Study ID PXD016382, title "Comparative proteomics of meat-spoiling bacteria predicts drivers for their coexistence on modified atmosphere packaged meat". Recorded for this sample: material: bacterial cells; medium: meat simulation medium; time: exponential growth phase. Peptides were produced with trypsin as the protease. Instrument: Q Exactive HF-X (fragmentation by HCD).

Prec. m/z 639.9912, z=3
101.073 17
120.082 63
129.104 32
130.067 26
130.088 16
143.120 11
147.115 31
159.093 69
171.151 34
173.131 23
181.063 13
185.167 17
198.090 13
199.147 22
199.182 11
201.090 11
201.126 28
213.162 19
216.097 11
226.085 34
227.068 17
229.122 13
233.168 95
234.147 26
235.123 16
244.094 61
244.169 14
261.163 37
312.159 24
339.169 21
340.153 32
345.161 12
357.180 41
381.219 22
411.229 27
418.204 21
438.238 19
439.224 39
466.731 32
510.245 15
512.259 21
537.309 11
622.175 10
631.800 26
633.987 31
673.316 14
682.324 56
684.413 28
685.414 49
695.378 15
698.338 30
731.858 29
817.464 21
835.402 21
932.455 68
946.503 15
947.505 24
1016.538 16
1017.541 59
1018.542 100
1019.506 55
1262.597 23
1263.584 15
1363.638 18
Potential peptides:
1. QDIVVTGWSPHWMFSK (99%)
Modifications: none
Formula: C90H128N22O23S
Precursor error: +14.3 ppm
Intensity explained: 63%
Backbone bonds with an ion: 13 of 15
Precursor neutral mass: 1916.952 Da
Order not shown by the fragments: Q1-D2, G7-W8
Peak annotations:
* 101.073 = a1
* 120.082 = imm F
* 129.104 = y1-H2O
* 130.088 = y1-NH3
* 147.115 = y1
* 159.093 = imm W
* 171.151 = internal-VV-CO
* 173.131 = internal-VT-CO
* 185.167 = internal-IV-CO
* 199.147 = internal-VV
* 201.126 = internal-VT
* 213.162 = internal-IV
* 216.097 = a2
* 226.085 = b2-H2O
* 227.068 = b2-NH3
* 229.122 = internal-DI
* 234.147 = y2
* 235.123 = internal-PH
* 244.094 = b2
* 339.169 = b3-H2O
* 340.153 = b3-NH3
* 345.161 = internal-TGW
* 357.180 = b3
* 381.219 = y3
* 418.204 = y6++
* 438.238 = b4-H2O
* 439.224 = b4-NH3
* 466.731 = y7++
* 510.245 = y8++
* 512.259 = y4
* 537.309 = b5-H2O
* 631.800 = y10++
* 633.987 = precursor-H2O+++
* 673.316 = y11-H2O++
* 682.324 = y11++
* 695.378 = b7-H2O
* 698.338 = y5
* 731.858 = y12++
* 835.402 = y6
* 932.455 = y7
* 1262.597 = y10
* 1363.638 = y11